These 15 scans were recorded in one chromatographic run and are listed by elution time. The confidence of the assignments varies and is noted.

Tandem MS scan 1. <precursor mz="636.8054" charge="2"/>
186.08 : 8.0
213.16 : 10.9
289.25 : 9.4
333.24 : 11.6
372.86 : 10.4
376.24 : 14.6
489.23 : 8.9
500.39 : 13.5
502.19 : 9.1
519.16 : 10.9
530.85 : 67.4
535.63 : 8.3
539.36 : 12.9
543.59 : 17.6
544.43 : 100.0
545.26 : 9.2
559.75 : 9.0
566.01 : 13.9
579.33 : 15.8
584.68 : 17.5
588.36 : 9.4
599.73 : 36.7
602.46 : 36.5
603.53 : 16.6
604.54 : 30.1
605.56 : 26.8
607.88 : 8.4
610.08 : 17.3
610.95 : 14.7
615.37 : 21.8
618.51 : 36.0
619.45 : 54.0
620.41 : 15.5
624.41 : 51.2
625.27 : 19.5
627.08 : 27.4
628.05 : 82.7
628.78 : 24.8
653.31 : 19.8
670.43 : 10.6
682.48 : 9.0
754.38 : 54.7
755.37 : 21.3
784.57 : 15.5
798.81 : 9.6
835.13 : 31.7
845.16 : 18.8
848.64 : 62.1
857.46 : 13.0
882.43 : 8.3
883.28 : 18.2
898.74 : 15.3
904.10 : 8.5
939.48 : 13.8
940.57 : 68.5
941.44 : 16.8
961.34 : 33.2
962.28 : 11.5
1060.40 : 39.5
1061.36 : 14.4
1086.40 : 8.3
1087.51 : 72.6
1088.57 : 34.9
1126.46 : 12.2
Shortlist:
#1 GQFGQ(deam)TNYSAAK: 0.90
Backbone bonds with an ion: 9 of 11
Matched peaks: 186.08 b2; 289.25 y3; 333.24 b3; 376.24 y4; 502.19 b5-NH3; 519.16 b5; 539.36 y5; 544.43 y10^2+; 628.05 prec-H2O^2+; 653.31 y6; 754.38 y7; 755.37 y7 isotope; 883.28 y8; 940.57 y9; 941.44 y9 isotope; 1087.51 y10; 1088.57 y10 isotope; 1126.46 b11

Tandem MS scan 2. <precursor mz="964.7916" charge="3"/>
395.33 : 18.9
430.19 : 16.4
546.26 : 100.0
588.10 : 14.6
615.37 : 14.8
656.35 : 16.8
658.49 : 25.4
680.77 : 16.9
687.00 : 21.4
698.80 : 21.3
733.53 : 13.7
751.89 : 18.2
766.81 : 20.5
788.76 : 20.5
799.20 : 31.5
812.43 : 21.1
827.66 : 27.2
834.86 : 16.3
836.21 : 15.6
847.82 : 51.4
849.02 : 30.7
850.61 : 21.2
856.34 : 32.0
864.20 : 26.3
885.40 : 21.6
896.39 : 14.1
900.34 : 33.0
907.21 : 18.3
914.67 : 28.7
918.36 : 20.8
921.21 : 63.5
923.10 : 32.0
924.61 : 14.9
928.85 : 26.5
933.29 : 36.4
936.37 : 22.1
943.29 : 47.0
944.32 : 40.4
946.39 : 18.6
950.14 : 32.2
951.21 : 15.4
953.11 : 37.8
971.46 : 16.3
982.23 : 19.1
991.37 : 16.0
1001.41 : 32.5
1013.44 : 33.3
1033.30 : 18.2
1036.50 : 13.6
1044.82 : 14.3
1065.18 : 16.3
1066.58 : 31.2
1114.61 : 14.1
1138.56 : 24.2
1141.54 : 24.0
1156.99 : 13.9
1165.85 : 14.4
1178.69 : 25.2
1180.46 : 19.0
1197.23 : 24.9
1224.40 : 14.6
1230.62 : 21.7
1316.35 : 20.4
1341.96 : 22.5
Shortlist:
#1 TTLNGEGLQHEDGHSHIM(ox)ASTIPNC(cam)R at M+1: 0.99
Backbone bonds with an ion: 10 of 25 | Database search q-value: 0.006
Matched peaks: 430.19 b4; 546.26 y4; 656.35 b7-NH3; 658.49 y11^2+; 799.20 y14^2+; 856.34 y15^2+; 914.67 b9; 921.21 y16^2+; 1066.58 b20^2+; 1138.56 y20^2+; 1178.69 y10

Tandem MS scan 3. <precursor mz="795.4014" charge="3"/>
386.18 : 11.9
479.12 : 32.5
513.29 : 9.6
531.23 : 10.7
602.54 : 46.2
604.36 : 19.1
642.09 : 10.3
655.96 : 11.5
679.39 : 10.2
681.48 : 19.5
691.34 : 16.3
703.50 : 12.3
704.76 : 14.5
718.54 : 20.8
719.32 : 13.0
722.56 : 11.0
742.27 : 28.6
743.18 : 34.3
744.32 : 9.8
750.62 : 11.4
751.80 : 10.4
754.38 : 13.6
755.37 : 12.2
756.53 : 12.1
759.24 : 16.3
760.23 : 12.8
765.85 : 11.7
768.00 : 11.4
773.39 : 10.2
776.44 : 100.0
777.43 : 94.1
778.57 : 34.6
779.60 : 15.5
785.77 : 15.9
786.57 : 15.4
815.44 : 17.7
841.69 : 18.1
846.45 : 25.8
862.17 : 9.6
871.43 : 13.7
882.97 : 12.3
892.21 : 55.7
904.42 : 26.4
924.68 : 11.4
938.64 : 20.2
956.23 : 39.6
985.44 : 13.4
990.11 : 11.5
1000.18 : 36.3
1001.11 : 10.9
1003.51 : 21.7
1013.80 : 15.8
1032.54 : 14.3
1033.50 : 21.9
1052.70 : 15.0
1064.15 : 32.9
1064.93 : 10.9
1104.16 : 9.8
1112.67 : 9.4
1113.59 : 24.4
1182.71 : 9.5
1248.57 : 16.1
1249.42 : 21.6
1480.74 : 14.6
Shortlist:
#1 ASVTDKTVSYEEAVKPAEAPQAA, carrying a sodium ion in place of a proton (+21.982 Da) at an undetermined site: 0.90
Matched peaks: 386.18 y4; 602.54 y12^2+; 655.96 b12^2+; 679.39 y7; 691.34 b13^2+; 703.50 b7; 742.27 b21^3+; 743.18 y21^3+; 776.44 y8; 841.69 y16^2+; 871.43 b9-H2O; 892.21 y17^2+; 904.42 y9; 956.23 y18^2+; 1000.18 b19^2+; 1003.51 y10; 1013.80 y19^2+; 1052.70 b10; 1064.15 y20^2+; 1112.67 b21^2+; 1113.59 y21^2+; 1480.74 b14

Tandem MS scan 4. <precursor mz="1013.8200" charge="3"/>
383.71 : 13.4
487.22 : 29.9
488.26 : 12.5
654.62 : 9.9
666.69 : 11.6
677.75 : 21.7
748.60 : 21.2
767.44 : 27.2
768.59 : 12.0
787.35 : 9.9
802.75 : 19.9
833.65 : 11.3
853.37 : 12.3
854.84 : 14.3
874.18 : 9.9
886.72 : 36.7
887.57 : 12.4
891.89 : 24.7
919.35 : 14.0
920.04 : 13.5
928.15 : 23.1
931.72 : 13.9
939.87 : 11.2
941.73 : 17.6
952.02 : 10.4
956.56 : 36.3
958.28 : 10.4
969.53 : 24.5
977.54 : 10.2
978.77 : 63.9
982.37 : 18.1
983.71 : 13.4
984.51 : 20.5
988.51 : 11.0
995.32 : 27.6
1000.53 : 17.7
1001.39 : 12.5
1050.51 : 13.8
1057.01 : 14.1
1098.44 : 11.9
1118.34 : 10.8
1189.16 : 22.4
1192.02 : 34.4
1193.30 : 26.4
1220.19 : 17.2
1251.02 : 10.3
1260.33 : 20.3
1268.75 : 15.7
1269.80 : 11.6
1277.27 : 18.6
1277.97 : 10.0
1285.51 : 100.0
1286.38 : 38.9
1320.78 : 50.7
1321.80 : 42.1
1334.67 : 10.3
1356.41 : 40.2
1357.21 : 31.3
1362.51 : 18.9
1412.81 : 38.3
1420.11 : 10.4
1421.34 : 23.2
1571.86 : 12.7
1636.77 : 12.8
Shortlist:
#1 AQQAAADFHVLDEC(cam)ELRDTHEDGGVVR at M+1: 0.80
#2 AQ(deam)QAAADFHVLDEC(cam)ELRDTHEDGGVVR: 0.05
Matched peaks under the best match: 487.22 y5; 488.26 y5 isotope; 833.65 y21^3+; 886.72 y15^2+; 969.53 y9; 1000.53 y17^2+; 1192.02 y20^2+; 1285.51 y22^2+; 1320.78 y23^2+; 1356.41 y24^2+; 1420.11 y25^2+

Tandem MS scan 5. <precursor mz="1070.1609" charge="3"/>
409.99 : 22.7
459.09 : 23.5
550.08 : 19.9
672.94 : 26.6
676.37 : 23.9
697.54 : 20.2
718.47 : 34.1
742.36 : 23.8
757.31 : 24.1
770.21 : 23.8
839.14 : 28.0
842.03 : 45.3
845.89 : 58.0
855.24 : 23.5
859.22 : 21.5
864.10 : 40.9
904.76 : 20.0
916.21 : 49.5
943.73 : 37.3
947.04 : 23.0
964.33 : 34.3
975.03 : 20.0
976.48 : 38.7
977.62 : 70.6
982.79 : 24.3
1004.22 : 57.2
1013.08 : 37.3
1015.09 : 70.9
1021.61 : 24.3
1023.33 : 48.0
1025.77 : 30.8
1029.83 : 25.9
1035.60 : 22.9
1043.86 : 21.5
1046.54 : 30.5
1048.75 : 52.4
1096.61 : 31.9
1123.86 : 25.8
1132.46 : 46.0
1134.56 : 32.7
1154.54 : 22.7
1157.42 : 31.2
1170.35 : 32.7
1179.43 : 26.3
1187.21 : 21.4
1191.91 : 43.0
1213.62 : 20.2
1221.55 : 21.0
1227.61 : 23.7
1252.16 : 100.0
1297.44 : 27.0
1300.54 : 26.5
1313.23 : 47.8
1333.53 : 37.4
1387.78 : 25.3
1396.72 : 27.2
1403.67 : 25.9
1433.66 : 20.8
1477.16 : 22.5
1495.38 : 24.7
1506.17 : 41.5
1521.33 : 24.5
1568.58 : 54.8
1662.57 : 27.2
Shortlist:
#1 EKVIDRNGNEVEQESFNSMYMMADSGAR at M+1: 0.35
#2 something unlisted: 0.65
Matched peaks: 977.62 y17^2+; 1029.83 b18-H2O^2+ or b18-NH3^2+; 1132.46 y10; 1333.53 y12

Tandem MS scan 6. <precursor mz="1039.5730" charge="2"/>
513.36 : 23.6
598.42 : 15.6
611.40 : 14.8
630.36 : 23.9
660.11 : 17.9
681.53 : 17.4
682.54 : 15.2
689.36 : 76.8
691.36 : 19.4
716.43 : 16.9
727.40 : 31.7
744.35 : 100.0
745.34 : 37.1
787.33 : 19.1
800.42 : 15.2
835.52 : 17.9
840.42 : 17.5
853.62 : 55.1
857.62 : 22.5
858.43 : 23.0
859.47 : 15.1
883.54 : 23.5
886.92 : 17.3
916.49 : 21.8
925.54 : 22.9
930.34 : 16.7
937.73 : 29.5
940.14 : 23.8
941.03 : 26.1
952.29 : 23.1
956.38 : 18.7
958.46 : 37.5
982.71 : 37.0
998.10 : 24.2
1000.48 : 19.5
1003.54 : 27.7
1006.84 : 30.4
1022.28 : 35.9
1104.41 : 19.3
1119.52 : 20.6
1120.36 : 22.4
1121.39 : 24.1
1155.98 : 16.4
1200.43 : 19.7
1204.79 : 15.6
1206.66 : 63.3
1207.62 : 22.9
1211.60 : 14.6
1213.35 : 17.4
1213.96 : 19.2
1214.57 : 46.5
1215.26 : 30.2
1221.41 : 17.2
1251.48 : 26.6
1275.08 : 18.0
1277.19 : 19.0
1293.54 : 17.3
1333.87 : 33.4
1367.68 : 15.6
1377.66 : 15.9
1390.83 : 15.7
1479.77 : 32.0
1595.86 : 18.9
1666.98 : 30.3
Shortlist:
#1 LAQVSVTTASYVINGQAAQR at M+1: 0.90
Backbone bonds with an ion: 8 of 19 | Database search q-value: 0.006
Matched peaks: 598.42 b6; 630.36 y6; 727.40 y7-NH3; 744.35 y7; 745.34 y7 isotope; 800.42 b8; 840.42 y8-NH3; 857.62 y8; 958.46 b10; 982.71 y19^2+; 1119.52 y10; 1206.66 y11; 1207.62 y11 isotope; 1333.87 b13; 1479.77 y14

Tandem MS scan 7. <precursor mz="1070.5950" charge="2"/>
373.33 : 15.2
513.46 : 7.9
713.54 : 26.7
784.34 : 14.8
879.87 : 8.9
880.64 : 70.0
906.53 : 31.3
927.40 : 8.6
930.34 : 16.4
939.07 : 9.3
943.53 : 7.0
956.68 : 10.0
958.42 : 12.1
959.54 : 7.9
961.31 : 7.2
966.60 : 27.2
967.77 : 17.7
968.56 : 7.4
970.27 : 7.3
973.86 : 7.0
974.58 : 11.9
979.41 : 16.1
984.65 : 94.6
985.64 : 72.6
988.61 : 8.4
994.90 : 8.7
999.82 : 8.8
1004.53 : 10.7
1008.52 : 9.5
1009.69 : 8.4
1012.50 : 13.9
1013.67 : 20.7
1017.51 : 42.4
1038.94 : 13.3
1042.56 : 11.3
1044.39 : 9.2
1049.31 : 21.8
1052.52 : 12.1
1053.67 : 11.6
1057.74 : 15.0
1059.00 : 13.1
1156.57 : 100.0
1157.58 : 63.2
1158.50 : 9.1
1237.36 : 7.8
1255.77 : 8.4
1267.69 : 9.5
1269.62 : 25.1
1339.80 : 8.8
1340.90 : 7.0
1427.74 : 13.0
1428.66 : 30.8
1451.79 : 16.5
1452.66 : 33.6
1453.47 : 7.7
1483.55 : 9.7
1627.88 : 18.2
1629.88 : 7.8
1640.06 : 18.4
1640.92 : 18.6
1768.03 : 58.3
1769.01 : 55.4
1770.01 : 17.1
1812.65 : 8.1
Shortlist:
#1 KSIAITVGTLPEEGSGVQPSVA: 0.90
Backbone bonds with an ion: 7 of 21
Matched peaks: 373.33 y4; 513.46 b5; 713.54 b7; 784.34 y9-NH3; 956.68 a10; 966.60 b10-H2O; 967.77 b10-H2O isotope; 984.65 b10; 985.64 b10 isotope; 1042.56 y11-NH3; 1156.57 y12; 1157.58 y12 isotope; 1269.62 y13; 1339.80 b13; 1340.90 b13 isotope; 1427.74 y15; 1627.88 y17; 1640.06 b17; 1640.92 b17 isotope; 1768.03 b18; 1769.01 b18 isotope

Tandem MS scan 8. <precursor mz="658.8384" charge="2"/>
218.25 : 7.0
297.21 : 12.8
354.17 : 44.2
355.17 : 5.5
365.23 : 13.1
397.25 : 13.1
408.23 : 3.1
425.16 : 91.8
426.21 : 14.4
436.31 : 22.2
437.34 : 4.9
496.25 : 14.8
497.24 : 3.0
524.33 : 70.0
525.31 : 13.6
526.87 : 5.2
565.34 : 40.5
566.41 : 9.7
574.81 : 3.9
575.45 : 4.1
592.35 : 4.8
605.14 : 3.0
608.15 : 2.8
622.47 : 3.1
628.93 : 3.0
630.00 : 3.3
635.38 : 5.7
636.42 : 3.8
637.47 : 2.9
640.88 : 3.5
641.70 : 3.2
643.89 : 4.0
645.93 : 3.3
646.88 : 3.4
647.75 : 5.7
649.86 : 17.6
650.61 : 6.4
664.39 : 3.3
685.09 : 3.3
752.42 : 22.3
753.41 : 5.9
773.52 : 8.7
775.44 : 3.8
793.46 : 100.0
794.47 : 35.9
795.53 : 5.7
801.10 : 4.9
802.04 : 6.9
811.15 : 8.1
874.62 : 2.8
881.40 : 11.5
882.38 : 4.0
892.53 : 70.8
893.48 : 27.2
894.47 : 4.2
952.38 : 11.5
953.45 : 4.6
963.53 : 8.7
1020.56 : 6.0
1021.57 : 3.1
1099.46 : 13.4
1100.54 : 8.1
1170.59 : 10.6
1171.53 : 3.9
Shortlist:
#1 AQPQVEVM(ox)GN(deam)VK: 0.90
Backbone bonds with an ion: 6 of 11 | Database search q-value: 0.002
Matched peaks: 297.21 b3; 397.25 a4 or y7^2+; 408.23 b4-NH3; 425.16 b4; 426.21 b4 isotope; 496.25 a5; 524.33 b5; 525.31 b5 isotope; 565.34 y5; 566.41 y5 isotope; 635.38 b6-H2O; 649.86 prec-H2O^2+; 664.39 y6; 752.42 b7; 753.41 b7 isotope; 775.44 y7-H2O; 793.46 y7; 794.47 y7 isotope; 881.40 b8-H2O; 892.53 y8; 893.48 y8 isotope; 1020.56 y9; 1021.57 y9 isotope; 1170.59 b11; 1171.53 b11 isotope

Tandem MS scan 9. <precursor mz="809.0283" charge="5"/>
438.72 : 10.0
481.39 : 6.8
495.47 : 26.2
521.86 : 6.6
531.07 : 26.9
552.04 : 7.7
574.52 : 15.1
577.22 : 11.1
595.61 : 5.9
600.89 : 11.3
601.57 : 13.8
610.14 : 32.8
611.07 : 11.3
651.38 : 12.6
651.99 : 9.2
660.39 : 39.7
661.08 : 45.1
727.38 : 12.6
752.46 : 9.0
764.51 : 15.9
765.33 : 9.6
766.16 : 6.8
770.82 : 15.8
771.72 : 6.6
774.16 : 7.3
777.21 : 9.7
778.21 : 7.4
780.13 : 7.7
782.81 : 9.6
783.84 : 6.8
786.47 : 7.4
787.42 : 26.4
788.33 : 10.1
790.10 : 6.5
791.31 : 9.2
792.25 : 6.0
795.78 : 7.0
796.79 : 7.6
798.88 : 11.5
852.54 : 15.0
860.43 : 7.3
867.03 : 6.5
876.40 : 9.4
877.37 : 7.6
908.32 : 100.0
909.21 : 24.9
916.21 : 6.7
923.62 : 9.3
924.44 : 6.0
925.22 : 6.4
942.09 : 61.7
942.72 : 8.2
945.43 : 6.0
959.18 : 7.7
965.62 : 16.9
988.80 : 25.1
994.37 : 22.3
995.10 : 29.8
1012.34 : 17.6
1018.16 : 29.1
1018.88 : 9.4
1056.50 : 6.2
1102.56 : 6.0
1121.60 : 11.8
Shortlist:
#1 KHSGLAGPGAIASATPAPVHEFVLLDSDKAPQNWSIDSR at M+1: 0.75
#2 KHSGLAGPGAIASATPAPVHEFVLLDSDKAPQN(deam)WSIDSR: 0.05
#3 KHSGLAGPGAIASATPAPVHEFVLLDSDKAPQ(deam)NWSIDSR: 0.05
#4 something unlisted: 0.15
Matched peaks under the best match: 438.72 b10^2+; 495.47 b11^2+; 531.07 b12^2+; 574.52 b13^2+; 577.22 y5; 610.14 b14^2+; 651.38 b7; 660.39 b15^2+; 752.46 y13^2+; 787.42 b9-H2O; 788.33 b9-H2O isotope; 860.43 y7-NH3; 876.40 b10; 994.37 y27^3+; 1018.16 y28^3+; 1102.56 y9

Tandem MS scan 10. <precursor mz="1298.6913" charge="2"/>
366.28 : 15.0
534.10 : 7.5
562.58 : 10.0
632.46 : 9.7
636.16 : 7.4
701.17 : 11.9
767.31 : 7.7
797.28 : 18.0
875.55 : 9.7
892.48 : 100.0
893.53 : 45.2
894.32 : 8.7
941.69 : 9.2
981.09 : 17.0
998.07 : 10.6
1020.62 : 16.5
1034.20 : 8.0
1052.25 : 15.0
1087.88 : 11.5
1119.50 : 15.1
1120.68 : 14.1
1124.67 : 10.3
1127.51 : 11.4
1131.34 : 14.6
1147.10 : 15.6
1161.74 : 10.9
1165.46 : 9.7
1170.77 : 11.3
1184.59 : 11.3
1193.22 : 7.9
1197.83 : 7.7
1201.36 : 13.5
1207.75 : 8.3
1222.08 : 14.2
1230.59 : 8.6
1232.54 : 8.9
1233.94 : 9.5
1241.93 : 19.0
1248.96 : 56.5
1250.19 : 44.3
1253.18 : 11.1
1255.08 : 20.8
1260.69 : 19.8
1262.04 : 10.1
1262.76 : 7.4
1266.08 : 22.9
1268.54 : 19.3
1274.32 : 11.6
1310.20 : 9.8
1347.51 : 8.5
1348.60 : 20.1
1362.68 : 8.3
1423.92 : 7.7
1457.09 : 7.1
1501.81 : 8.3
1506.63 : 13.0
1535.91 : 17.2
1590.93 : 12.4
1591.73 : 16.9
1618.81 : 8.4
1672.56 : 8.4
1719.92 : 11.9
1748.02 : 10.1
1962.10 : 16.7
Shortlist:
#1 GSYDLVLEQ(deam)GSVVEVKPQYDITR: 0.65
#2 GSYDLVLEQGSVVEVKPQYDITR at M+1: 0.20
#3 something unlisted: 0.15
Matched peaks under the best match: 767.31 y13^2+; 875.55 y7-NH3; 892.48 y7; 893.53 y7 isotope; 1020.62 y8; 1087.88 y19^2+; 1119.50 y9; 1232.54 b12-NH3; 1248.96 y10; 1348.60 b13; 1590.93 y14; 1719.92 y15; 1962.10 y17

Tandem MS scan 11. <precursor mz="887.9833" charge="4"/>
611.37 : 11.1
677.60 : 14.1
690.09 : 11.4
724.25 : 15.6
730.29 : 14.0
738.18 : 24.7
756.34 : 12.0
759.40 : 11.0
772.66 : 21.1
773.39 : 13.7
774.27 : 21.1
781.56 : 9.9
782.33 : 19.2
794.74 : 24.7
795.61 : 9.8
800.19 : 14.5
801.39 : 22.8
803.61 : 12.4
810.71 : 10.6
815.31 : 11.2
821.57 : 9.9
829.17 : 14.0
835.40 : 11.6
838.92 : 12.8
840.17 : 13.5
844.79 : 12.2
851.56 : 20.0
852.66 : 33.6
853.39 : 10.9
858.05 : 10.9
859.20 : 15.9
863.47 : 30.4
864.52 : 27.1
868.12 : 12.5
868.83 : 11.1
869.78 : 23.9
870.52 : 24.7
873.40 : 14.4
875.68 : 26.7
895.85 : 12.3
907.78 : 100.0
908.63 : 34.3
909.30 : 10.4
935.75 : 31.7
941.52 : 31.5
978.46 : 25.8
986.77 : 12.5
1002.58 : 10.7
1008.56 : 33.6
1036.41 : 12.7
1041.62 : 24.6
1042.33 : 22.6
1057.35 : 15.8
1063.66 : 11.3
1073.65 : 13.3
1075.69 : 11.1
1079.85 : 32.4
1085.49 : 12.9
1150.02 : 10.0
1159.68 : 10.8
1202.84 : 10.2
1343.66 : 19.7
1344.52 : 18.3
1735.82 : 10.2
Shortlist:
#1 AAGLLTAQHPGQSFGAN(deam)IPKEITPEFVREEIAR: 0.70
#2 AAGLLTAQHPGQSFGANIPKEITPEFVREEIAR at M+1: 0.15
#3 something unlisted: 0.15
Matched peaks under the best match: 724.25 y19^3+; 756.34 y6-NH3; 773.39 y6; 801.39 b24^3+; 863.47 b9; 868.83 b18^2+; 907.78 y15^2+ or b19-H2O^2+; 1008.56 y27^3+; 1057.35 y18^2+; 1079.85 y29^3+; 1085.49 y19^2+; 1202.84 y21^2+; 1343.66 y24^2+; 1735.82 b18

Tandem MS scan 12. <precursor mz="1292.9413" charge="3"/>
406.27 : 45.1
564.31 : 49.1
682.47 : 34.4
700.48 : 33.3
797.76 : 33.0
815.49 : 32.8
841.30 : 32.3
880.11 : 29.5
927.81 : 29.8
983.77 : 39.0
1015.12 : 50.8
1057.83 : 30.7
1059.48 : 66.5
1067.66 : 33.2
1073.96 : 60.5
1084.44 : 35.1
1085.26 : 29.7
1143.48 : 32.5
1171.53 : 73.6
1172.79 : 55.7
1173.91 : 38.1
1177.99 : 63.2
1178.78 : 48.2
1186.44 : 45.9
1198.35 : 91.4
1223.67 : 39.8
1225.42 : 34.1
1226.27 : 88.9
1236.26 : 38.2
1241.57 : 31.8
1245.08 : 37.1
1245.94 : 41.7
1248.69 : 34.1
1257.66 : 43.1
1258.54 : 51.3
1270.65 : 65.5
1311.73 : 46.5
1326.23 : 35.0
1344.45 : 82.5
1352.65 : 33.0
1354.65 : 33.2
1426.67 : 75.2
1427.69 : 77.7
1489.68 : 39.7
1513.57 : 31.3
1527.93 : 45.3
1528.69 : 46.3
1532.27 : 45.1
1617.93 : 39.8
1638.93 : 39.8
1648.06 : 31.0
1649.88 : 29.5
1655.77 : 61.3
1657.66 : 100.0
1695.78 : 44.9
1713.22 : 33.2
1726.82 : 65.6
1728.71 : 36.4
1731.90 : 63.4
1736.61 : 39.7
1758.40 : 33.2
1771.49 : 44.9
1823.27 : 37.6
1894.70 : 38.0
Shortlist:
#1 EKEDVVDENLSETELYQQAQTDLNNENYSAATSK at M+1: 0.85
#2 EKEDVVDEN(deam)LSETELYQQAQTDLNNENYSAATSK: 0.05
Backbone bonds with an ion: 16 of 33
Matched peaks under the best match: 406.27 y4; 564.31 y6; 700.48 b6; 815.49 b7; 841.30 y8; 927.81 y17^2+; 1073.96 y19^2+; 1084.44 y10; 1085.26 y10 isotope; 1171.53 b10; 1245.08 y22^2+; 1258.54 b11; 1311.73 y12; 1426.67 y13; 1427.69 y13 isotope; 1655.77 y15; 1726.82 y16; 1771.49 b31^2+

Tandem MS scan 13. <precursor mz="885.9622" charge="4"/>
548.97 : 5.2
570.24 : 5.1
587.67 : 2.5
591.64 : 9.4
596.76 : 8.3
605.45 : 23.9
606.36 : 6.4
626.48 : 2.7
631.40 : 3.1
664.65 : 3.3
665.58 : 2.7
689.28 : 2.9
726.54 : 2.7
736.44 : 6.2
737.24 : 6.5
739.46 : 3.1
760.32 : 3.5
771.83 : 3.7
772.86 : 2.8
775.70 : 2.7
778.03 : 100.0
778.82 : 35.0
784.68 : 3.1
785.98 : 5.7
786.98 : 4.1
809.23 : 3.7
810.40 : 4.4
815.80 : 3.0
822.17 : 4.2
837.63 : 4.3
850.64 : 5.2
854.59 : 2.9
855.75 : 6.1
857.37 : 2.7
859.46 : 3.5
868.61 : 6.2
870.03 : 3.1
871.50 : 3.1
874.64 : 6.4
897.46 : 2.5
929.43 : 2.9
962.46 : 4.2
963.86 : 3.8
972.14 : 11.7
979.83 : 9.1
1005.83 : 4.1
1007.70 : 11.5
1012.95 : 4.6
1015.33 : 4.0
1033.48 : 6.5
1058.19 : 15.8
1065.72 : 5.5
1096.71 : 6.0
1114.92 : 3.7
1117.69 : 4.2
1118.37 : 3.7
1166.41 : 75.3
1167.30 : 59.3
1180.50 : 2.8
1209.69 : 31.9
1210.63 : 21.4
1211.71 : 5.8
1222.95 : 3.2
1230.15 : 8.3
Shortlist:
#1 AKEAPASGAAGGAGIPPIPPVDFAKYGEVEEVAMSR at M+1: 0.70
#2 something unlisted: 0.30
Matched peaks: 605.45 b15^2+; 778.03 y21^3+; 1166.41 y21^2+; 1209.69 b15; 1210.63 b15 isotope

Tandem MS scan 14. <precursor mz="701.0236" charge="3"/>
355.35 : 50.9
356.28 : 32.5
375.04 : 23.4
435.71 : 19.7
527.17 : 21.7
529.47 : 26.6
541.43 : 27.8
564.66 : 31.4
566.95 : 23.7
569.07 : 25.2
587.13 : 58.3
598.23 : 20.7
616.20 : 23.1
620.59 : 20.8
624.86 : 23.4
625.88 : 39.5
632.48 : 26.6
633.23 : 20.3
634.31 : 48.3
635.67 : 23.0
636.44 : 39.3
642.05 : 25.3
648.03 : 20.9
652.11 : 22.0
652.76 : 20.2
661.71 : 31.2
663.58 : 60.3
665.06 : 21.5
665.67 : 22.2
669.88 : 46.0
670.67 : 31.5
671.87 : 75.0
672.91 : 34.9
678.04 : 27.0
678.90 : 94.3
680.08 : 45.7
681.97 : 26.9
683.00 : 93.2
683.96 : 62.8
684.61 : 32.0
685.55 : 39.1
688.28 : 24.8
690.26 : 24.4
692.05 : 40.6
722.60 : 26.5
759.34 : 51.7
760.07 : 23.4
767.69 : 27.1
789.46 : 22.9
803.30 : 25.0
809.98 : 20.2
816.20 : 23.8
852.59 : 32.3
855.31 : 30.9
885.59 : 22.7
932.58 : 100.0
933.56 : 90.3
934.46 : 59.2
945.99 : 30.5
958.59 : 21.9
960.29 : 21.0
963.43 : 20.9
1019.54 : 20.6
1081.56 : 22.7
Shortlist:
#1 DHDTSGLEILIM(ox)SPVEATR at M+1: 0.55
#2 something unlisted: 0.45
Matched peaks: 541.43 b10^2+; 566.95 y10^2+; 598.23 b11^2+; 688.28 y12^2+; 759.34 y7; 855.31 b8; 963.43 b18^2+; 1019.54 y9; 1081.56 b10

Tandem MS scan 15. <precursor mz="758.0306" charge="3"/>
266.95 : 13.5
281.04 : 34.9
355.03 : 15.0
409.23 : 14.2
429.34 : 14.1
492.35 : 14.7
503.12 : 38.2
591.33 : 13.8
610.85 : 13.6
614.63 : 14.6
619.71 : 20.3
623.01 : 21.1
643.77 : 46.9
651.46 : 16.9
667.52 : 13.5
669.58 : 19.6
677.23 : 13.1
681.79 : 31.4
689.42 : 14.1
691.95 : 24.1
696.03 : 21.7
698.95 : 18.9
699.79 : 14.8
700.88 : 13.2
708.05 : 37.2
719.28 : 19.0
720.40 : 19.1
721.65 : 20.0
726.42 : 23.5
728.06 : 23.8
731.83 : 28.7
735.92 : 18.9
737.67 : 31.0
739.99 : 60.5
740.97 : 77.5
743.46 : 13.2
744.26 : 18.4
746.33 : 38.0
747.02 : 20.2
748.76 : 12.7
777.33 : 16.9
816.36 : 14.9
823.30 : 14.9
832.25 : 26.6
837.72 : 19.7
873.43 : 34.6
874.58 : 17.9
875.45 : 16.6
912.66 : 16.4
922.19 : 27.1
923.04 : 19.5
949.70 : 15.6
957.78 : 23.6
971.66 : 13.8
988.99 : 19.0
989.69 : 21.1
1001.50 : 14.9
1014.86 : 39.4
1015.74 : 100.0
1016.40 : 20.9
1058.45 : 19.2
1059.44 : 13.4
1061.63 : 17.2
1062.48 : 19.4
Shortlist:
#1 NQDAPRSEEWGQGFFLDFK at M+1: 0.99
Backbone bonds with an ion: 10 of 18 | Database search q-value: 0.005
Matched peaks: 409.23 y3; 429.34 b4; 623.01 y10^2+; 816.36 y6; 873.43 y7; 874.58 y7 isotope; 922.19 y15^2+; 957.78 y16^2+; 989.69 b17^2+; 1001.50 y8; 1014.86 y17^2+; 1058.45 y9; 1059.44 y9 isotope

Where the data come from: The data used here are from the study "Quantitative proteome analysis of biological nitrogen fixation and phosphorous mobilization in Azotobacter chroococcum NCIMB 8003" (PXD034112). Recorded for this sample: organism: Azotobacter chroococcum; strain: NCIMB 8003; material: cells. Proteins were proteolysed with trypsin. Run on Orbitrap Fusion, fragmented with CID. Expect fragment mass errors of up to 0.5 m/z.